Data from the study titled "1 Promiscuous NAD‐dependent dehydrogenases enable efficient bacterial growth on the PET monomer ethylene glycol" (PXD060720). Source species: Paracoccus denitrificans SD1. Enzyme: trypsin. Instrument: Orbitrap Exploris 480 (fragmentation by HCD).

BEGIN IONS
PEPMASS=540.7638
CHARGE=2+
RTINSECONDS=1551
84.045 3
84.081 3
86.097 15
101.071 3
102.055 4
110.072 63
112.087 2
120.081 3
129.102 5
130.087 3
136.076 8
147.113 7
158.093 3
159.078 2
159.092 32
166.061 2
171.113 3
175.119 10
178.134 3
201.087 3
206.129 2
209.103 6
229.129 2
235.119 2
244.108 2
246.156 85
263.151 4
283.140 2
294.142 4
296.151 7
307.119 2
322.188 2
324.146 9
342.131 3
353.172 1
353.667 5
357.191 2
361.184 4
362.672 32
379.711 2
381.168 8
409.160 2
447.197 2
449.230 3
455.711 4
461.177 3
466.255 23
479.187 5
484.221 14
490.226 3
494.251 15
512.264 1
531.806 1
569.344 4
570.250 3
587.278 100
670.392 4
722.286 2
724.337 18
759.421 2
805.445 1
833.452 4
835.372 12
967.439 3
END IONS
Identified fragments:
- 175.119: y1
- 246.156: y2
- 361.184: y3
- 490.226: y4
- 587.278: y5
- 294.142: y5++
- 724.337: y6
- 362.672: y6++
- 455.711: y7++
- 967.439: y8
- 484.221: y8++
- 171.113: b2
- 357.191: b3
- 494.251: b4
- 835.372: b7
- 158.093: y1-NH3
- 229.129: y2-NH3
- 570.250: y5-NH3
- 353.667: y6-H2O++
- 447.197: y7-NH3++
- 466.255: a4
- 235.119: internal HP
- 244.108: internal GW
- 296.151: internal WH-CO
- 324.146: internal WH
- 342.131: internal PED
- 381.168: internal GWH
- 479.187: internal HPED
- 84.045: E-H2O immonium
- 86.097: L/I immonium
- 102.055: E immonium
- 110.072: H immonium
- 112.087: R-NH3 immonium
- 159.092: W immonium
Candidate sequences: {"IGWHPEDAR": "high, 99%"}
PTMs: none
Precursor error: -1.7 ppm
Share of listed intensity explained: 85%
Bond coverage: 8 of 8
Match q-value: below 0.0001
From protein: Spermidine/putrescine import ATP-binding protein PotA (potA, A1B7N6)
Species: Paracoccus denitrificans
Neutral mass: 1079.513 Da
Order taken from the database: none